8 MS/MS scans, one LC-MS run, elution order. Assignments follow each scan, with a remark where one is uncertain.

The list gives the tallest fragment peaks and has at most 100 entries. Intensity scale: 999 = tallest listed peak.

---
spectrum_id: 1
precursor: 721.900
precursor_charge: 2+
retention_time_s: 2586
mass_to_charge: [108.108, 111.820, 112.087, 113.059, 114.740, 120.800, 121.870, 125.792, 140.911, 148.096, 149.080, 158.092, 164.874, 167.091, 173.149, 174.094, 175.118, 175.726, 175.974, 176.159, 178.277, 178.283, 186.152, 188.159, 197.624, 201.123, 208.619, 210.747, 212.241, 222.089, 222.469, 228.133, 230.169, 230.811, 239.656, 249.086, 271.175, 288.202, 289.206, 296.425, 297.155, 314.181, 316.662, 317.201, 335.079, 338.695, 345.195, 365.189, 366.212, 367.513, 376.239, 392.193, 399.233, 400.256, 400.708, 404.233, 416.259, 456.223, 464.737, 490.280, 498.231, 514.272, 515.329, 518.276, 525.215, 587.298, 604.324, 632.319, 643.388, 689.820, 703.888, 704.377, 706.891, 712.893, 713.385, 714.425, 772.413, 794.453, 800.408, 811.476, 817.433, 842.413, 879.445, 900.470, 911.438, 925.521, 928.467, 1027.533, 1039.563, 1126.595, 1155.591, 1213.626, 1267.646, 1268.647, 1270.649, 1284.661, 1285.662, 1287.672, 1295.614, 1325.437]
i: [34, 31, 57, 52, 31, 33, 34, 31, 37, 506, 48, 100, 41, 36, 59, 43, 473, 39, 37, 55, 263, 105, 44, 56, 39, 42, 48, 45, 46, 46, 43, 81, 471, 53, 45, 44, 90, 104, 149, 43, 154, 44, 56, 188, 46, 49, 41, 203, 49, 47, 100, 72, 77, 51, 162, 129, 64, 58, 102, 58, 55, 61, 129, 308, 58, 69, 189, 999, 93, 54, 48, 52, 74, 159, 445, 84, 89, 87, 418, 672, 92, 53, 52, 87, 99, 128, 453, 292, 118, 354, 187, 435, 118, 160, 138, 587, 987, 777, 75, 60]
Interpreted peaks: 112.087 Imm-R-NH3, 158.092 y1-NH3, 175.118 y1, 228.133 int(QV), 230.169 whole tag, 271.175 y2-NH3, 288.202 y2, 289.206 a1, 297.155 int(PAQ), 317.201 b1, 376.239 a2, 399.233 y3-NH3, 404.233 b2, 416.259 y3, 490.280 a3, 515.329 y4, 518.276 b3, 604.324 a4, 632.319 b4, 643.388 y5, 712.893 precursor-H2O^2, 713.385 precursor-NH3^2, 714.425 y6, 772.413 a6, 794.453 y7-NH3, 800.408 b6, 811.476 y7, 900.470 a7, 911.438 b7-NH3, 925.521 y8, 928.467 b7, 1027.533 b8, 1039.563 y9, 1126.595 y10, 1155.591 b9
Candidate: [TMT6plex]-SSNNPAQVQLR (99%)

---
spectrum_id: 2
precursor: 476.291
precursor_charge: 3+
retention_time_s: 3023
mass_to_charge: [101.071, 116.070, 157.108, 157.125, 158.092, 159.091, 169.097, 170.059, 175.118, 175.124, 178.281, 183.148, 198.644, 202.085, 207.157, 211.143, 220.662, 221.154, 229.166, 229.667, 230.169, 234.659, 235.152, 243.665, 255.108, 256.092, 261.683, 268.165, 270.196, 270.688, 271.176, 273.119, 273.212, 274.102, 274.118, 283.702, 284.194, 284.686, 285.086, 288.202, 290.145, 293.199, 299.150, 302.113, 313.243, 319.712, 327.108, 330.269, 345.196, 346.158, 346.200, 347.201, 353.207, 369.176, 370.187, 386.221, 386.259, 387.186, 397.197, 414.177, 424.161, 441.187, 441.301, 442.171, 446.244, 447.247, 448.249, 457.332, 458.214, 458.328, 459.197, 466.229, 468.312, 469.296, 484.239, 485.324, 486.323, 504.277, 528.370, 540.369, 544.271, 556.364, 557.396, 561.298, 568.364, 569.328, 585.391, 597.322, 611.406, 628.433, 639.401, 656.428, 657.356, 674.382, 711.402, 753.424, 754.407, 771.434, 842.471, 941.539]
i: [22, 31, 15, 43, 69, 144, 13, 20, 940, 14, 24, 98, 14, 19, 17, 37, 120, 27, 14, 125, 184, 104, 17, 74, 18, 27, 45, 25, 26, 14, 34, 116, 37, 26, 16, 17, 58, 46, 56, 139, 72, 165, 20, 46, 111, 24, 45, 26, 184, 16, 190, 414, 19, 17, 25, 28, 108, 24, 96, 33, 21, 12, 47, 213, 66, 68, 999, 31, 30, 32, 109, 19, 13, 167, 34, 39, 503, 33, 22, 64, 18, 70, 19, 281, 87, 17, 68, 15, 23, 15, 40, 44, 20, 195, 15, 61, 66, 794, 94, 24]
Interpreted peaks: 101.071 a1, 157.108 y1-H2O, 158.092 y1-NH3, 169.097 int(AP), 175.118 y1, 183.148 int(PL-CO), 211.143 int(PL), 230.169 whole tag, 234.659 b2-H2O^2, 235.152 b2-NH3^2, 243.665 b2^2, 256.092 int(GSE-H2O), 268.165 int(VAP), 271.176 y2-NH3, 274.102 int(GSE), 284.194 b3-H2O^2, 284.686 b3-NH3^2, 288.202 y2, 293.199 b3^2, 319.712 b4-H2O^2, 386.221 y7^2, 387.186 int(LGSE), 457.332 int(K[TMT6plex]V), 458.328 a2, 468.312 b2-H2O, 469.296 b2-NH3, 484.239 int(PLGSE), 486.323 b2, 504.277 y4, 528.370 int(K[TMT6plex]VA), 544.271 y5-NH3, 557.396 a3, 561.298 y5, 568.364 b3-NH3, 585.391 b3, 597.322 int(PLGSEL), 628.433 a4, 639.401 b4-NH3, 656.428 b4, 657.356 y6-NH3, 674.382 y6, 753.424 y7-H2O, 754.407 y7-NH3, 771.434 y7, 842.471 y8, 941.539 y9
Candidate: QK[TMT6plex]VAPLGSELR (99%)

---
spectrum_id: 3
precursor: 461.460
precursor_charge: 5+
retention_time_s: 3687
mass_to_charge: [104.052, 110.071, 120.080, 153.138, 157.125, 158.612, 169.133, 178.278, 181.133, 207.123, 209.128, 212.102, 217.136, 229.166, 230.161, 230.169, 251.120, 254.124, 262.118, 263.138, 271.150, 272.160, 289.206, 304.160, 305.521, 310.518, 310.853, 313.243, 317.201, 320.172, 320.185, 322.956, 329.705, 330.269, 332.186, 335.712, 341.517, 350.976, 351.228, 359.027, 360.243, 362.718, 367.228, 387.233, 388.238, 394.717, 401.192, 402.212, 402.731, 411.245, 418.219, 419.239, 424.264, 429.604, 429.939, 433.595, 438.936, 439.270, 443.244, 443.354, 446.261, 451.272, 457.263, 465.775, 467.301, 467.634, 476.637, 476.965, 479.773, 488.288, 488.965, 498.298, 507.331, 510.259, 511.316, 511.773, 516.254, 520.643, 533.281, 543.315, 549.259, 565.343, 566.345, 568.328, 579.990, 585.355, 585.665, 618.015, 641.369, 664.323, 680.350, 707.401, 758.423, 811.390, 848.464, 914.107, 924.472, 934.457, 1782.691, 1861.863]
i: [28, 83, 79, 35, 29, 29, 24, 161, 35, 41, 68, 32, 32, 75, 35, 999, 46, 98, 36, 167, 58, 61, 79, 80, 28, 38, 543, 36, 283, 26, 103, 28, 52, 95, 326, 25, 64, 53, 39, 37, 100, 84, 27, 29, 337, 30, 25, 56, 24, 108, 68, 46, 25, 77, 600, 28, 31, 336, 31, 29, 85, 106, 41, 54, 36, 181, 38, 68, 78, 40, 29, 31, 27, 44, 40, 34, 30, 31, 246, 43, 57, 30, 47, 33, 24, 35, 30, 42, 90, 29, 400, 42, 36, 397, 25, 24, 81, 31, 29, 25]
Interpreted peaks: 104.052 Imm-M, 110.071 Imm-H, 120.080 Imm-F, 230.169 whole tag, 263.138 y2, 289.206 a1, 317.201 b1, 341.517 b7^3, 360.243 a2, 388.238 b2, 394.717 b5^2, 402.212 y3-NH3, 418.219 int(FNR), 419.239 y3, 443.244 b6^2, 498.298 b9^3, 511.773 b7^2, 516.254 y4-NH3, 533.281 y4, 549.259 int(MFNR), 568.328 b4-CH4SO, 641.369 y8^2, 680.350 y5, 758.423 y10^2, 811.390 y6, 924.472 y7
Candidate: [TMT6plex]-SAPM[Oxidation]RPHK[TMT6plex]IMFNRPF (98%)

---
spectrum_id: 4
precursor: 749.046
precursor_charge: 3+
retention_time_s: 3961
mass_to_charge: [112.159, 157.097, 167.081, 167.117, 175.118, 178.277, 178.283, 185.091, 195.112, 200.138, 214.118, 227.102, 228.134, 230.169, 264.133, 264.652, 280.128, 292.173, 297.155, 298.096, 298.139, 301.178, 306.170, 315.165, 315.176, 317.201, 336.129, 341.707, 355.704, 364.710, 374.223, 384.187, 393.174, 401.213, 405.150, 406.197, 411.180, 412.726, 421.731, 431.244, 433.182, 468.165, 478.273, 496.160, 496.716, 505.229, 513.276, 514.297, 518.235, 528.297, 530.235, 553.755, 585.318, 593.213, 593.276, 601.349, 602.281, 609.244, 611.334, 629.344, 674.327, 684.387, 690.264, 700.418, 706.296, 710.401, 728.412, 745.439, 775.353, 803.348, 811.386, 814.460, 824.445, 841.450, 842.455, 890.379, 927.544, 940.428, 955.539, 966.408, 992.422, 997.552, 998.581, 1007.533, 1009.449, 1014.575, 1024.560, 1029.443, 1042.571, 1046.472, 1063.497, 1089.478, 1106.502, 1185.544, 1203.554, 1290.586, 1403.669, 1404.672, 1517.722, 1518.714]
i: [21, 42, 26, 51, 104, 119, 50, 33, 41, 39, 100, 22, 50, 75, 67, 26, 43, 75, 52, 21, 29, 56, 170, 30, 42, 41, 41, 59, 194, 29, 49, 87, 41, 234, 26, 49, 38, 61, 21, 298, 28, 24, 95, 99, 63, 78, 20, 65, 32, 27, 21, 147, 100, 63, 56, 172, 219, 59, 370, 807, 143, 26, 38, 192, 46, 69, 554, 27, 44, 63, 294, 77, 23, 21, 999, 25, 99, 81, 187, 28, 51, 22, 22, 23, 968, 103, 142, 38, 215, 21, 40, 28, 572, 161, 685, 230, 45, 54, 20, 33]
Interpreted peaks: 157.097 int(SP-CO), 167.081 int(PS[Dehydrated]), 167.117 int(PP-CO), 175.118 y1, 185.091 int(SP), 195.112 int(PP), 200.138 int(NL-CO), 214.118 int(VN), 227.102 int(PE), 228.134 int(NL), 230.169 whole tag, 264.133 int(PPS[Dehydrated]), 297.155 int(TVN-H2O), 298.096 int(HC[Carbamidomethyl]), 315.165 int(TVN), 317.201 b1, 336.129 int(S[Dehydrated]EH), 374.223 b2, 384.187 y3-NH3, 393.174 int(PPS[Dehydrated]E), 401.213 y3, 406.197 y6^2, 411.180 int(HC[Carbamidomethyl]I), 431.244 b3, 433.182 int(PS[Dehydrated]EH), 496.160 int(S[Dehydrated]EHC[Carbamidomethyl]), 496.716 y8-NH3^2, 505.229 y8^2, 514.297 y4, 528.297 b4, 530.235 int(PPS[Dehydrated]EH), 553.755 y9^2, 593.213 int(PS[Dehydrated]EHC[Carbamidomethyl]), 593.276 y10-H2O^2, 601.349 a5, 602.281 y10^2, 611.334 b5-H2O, 629.344 b5, 674.327 y5, 690.264 int(PPS[Dehydrated]EHC[Carbamidomethyl]), 700.418 a6, 706.296 int(PS[Dehydrated]EHC[Carbamidomethyl]I), 710.401 b6-H2O, 728.412 b6, 811.386 y6, 814.460 a7, 824.445 b7-H2O, 842.455 b7, 927.544 a8, 940.428 y7, 955.539 b8, 992.422 y8-NH3, 1009.449 y8, 1014.575 a9, 1024.560 b9-H2O, 1042.571 b9, 1089.478 y9-NH3, 1106.502 y9, 1185.544 y10-H2O, 1203.554 y10, 1290.586 y11, 1403.669 y12, 1404.672 y12 iso1, 1517.722 y13, 1518.714 y13 iso1
Candidate: [TMT6plex]-SGGPTVNLSPPS[Dehydrated]EHC[Carbamidomethyl]IPER (90%)

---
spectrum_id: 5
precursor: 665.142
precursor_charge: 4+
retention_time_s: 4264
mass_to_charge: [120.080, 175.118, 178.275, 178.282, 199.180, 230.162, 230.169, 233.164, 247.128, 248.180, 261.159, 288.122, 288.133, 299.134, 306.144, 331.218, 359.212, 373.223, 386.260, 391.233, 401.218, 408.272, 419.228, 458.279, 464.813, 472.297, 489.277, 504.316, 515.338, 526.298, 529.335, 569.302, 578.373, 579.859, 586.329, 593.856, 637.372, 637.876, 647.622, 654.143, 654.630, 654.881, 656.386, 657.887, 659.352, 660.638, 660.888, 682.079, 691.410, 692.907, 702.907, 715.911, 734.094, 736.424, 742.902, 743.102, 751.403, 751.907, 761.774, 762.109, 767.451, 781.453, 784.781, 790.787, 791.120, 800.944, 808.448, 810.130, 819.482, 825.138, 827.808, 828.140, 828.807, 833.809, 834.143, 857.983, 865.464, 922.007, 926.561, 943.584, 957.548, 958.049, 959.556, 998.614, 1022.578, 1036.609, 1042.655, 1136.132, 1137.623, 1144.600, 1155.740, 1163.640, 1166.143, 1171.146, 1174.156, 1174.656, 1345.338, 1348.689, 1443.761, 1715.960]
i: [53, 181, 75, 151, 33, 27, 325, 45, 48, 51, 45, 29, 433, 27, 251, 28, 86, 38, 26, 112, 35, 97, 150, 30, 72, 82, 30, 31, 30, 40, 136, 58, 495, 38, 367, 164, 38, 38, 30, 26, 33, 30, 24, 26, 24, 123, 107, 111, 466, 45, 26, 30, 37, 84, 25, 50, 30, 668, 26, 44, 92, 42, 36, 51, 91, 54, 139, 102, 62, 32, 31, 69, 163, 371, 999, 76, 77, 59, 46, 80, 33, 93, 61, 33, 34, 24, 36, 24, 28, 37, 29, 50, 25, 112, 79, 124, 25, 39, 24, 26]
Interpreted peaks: 175.118 y1, 230.169 whole tag, 299.134 int(PGGS), 331.218 a1, 359.212 b1, 408.272 b3^2, 458.279 b2, 464.813 b4^2, 472.297 y7^2, 489.277 y5, 529.335 b5^2, 569.302 y6-NH3, 578.373 y9^2, 586.329 y6, 593.856 b6^2, 637.372 b7^2, 637.876 b7^2 iso1, 660.638 precursor-H2O^4, 660.888 precursor-NH3^4, 691.410 b13^3, 692.907 y12^2, 734.094 y17^3, 736.424 y13^2, 742.902 b10-H2O^2, 751.907 b10^2, 761.774 b16^3, 762.109 b16^3 iso1, 790.787 b17^3, 791.120 b17^3 iso1, 800.944 y14^2, 808.448 b11^2, 857.983 b12^2, 865.464 y15^2, 922.007 y16^2, 926.561 y7-NH3, 943.584 y7, 1036.609 b13^2, 1042.655 y8, 1155.740 y9
Candidate: [TMT6plex]-EVK[TMT6plex]LEESGGDLVK[TMT6plex]PGGSLR (75%)

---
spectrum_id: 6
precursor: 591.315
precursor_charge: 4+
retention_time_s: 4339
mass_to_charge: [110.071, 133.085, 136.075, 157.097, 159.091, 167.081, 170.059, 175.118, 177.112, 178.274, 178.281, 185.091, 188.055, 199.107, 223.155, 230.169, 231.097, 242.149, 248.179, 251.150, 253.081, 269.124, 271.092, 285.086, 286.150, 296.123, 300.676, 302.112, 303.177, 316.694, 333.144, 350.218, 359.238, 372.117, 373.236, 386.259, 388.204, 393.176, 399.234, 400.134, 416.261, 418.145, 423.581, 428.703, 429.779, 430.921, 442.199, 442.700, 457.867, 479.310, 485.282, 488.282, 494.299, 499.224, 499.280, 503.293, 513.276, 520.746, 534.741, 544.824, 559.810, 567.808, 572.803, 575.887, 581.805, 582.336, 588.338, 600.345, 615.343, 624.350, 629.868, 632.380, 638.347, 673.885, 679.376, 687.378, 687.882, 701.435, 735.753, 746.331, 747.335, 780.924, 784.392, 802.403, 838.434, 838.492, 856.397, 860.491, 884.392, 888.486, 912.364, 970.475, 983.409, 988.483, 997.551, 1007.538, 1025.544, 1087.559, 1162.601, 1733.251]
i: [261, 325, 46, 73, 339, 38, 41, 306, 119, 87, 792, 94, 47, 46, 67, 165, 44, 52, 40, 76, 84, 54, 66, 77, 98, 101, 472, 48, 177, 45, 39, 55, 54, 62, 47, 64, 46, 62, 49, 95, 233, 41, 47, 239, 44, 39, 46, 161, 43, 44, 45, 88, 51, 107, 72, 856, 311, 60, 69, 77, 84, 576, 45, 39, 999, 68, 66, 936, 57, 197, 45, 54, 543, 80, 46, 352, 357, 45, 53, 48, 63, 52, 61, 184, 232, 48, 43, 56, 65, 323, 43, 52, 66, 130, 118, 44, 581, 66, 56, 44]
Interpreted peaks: 110.071 Imm-H, 157.097 int(SP-CO), 159.091 Imm-W, 167.081 int(SP-H2O), 175.118 y1, 185.091 int(SP), 223.155 int(HI-CO), 230.169 whole tag, 231.097 int(TE), 242.149 int(LQ), 251.150 int(HI), 286.150 y2-NH3, 300.676 y5^2, 302.112 int(WD), 303.177 y2, 350.218 int(HIV), 388.204 b7^3, 399.234 y3-NH3, 416.261 y3, 485.282 y4-H2O, 503.293 y4, 513.276 b6^2, 572.803 b7-H2O^2, 581.805 b7^2, 582.336 y5-H2O, 600.345 y5, 638.347 b8^2, 687.378 y6, 687.882 b9^2, 780.924 b10^2, 784.392 y7-H2O, 802.403 y7, 838.434 b11^2, 860.491 a5, 888.486 b5, 970.475 y8-H2O, 988.483 y8, 997.551 a6, 1007.538 b6-H2O, 1025.544 b6, 1087.559 y9, 1162.601 b7
Candidate: [TMT6plex]-STEIK[Succinyl]HHIVWDSPSLQR (85%)

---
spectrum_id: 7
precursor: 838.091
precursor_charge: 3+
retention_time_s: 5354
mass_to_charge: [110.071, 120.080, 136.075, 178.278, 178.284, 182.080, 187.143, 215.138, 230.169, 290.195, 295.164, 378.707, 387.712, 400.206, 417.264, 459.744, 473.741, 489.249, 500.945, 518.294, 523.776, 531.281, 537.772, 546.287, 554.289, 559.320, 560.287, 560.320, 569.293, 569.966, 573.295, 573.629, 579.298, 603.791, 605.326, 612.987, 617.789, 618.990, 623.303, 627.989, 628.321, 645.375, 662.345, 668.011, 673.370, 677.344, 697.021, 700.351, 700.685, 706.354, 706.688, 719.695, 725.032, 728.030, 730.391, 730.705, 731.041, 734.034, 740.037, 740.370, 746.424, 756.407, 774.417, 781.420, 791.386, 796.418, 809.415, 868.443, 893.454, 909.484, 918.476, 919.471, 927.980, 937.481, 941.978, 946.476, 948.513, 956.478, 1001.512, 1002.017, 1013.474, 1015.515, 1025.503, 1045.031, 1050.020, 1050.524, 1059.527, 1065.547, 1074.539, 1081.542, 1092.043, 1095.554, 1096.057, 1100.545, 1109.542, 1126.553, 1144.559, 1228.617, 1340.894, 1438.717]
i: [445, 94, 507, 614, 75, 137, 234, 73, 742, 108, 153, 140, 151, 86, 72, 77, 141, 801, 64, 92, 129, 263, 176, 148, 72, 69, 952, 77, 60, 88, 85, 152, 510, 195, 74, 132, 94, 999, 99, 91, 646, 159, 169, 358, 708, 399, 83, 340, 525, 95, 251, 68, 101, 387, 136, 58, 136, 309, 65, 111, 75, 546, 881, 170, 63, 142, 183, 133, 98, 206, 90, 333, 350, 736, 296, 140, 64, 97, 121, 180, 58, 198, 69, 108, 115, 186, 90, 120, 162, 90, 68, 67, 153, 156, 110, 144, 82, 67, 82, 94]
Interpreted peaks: 110.071 Imm-H, 120.080 Imm-F, 136.075 Imm-Y, 182.080 y1, 230.169 whole tag, 295.164 y2, 489.249 b3, 537.772 b8^2, 560.287 b4, 605.326 int(C[Carbamidomethyl]K[TMT6plex]S), 617.789 b9^2, 645.375 a5, 662.345 int(C[Carbamidomethyl]K[TMT6plex]SG), 673.370 b5, 746.424 a6, 756.407 b6-H2O, 774.417 b6, 796.418 b10^2, 868.443 b12^2, 909.484 a7, 919.471 b7-H2O, 937.481 b7, 941.978 b13^2, 1015.515 b14^2, 1050.020 b15-H2O^2, 1050.524 b15-NH3^2, 1074.539 b8, 1100.545 b16-H2O^2, 1109.542 b16^2, 1438.717 y10
Candidate: [TMT6plex]-SGDAITYHC[Carbamidomethyl]K[TMT6plex]SGFFSTIY (99%)

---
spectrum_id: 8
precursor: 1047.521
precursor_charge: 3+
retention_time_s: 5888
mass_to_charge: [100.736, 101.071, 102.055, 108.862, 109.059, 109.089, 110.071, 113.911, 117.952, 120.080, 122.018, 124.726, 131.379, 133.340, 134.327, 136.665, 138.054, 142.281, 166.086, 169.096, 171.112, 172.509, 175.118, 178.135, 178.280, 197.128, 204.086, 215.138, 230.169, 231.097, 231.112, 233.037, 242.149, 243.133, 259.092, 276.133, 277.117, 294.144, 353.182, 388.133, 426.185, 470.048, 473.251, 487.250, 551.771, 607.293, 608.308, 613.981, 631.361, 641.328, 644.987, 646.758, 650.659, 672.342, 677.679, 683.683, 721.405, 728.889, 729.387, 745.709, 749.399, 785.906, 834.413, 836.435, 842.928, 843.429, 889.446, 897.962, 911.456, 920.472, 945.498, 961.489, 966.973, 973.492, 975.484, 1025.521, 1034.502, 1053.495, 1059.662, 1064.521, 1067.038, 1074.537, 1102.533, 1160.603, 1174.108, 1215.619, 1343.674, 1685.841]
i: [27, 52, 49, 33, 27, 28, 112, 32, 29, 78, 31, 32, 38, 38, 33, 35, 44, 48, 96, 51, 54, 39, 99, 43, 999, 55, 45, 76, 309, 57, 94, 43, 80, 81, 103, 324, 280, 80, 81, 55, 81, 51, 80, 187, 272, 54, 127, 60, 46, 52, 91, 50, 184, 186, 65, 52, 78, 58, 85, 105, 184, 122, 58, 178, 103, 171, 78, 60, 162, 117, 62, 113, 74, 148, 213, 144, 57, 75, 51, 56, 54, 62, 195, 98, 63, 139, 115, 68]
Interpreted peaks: 101.071 Imm-Q, 102.055 Imm-E, 110.071 Imm-H, 120.080 Imm-F, 166.086 y1, 230.169 whole tag, 276.133 y2-H2O, 277.117 y2-NH3, 294.144 y2, 388.133 int(EEE), 487.250 b6^2, 551.771 b7^2, 608.308 b8^2, 672.342 b9^2, 721.405 a4, 728.889 b10^2, 729.387 b10^2 iso1, 749.399 b4, 785.906 b11^2, 834.413 b12-NH3^2, 836.435 b5, 842.928 b12^2, 843.429 b12^2 iso1, 911.456 b13^2, 945.498 a6, 966.973 b14-NH3^2, 973.492 b6, 975.484 b14^2, 1074.537 a7, 1102.533 b7, 1174.108 b18^2, 1215.619 b8, 1343.674 b9
Candidate: [TMT6plex]-SGFK[Succinyl]SHELQLNNHQVQGLEEELQF (90%)

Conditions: Organisms in this study: Canis lupus familiaris and Angiostrongylus vasorum. Sample conditions: material: serum; health: healthy; tmt channels: Angiostrongylus vasorum ESP-treated and PBS control, 5 dogs each; extract: post-polymer N-terminal peptides (TAILS). Enzyme: trypsin. Which instrument and fragmentation? Orbitrap Fusion Lumos and HCD.